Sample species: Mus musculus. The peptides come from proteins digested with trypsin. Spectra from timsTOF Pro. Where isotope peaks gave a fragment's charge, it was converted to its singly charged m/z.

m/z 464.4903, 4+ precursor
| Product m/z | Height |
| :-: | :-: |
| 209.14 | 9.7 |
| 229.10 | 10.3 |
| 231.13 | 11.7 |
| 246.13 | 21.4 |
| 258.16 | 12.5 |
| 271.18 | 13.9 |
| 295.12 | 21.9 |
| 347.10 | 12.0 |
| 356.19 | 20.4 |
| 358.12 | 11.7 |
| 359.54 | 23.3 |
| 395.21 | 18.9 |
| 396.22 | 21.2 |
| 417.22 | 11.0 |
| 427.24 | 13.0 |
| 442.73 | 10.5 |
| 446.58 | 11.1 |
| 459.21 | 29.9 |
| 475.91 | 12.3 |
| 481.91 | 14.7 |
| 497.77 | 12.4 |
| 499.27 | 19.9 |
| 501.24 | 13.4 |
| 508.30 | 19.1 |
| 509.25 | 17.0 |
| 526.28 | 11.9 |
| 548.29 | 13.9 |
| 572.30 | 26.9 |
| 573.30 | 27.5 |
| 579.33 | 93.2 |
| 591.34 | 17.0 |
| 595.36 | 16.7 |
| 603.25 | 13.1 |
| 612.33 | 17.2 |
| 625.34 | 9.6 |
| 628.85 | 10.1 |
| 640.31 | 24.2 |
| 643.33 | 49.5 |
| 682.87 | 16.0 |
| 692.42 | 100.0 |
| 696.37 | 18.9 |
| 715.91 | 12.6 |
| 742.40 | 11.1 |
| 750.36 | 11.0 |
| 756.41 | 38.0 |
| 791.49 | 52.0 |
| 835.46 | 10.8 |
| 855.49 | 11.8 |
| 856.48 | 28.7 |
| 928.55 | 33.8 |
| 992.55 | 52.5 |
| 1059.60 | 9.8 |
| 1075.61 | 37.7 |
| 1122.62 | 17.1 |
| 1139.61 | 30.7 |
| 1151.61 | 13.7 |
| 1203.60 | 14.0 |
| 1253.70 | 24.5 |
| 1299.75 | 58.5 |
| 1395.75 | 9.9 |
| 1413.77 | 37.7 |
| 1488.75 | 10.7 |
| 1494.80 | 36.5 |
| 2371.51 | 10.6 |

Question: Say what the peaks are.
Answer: 459.21 (y3 +HM(ox)R), 572.30 (y4 +L), 643.33 (y5 +A), 756.41 (y6 +L), 855.49 (y7 +V), 992.55 (y8 +H), 1139.61 (y9 +F), 1494.80 (y12 +NQL), 442.73 (y14^4 +C(cam)L), 603.25 (b5), 258.16 (y2-64), 395.21 (y3-64), 508.30 (y4-64), 579.33 (y5-64), 692.42 (y6-64), 791.49 (y7-64), 928.55 (y8-64), 1075.61 (y9-64), 356.19 (int LNQ), 526.28 (int QLFH)

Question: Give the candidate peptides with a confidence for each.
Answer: SC(cam)LNQLFHVLALHM(ox)R
Conf.: 99%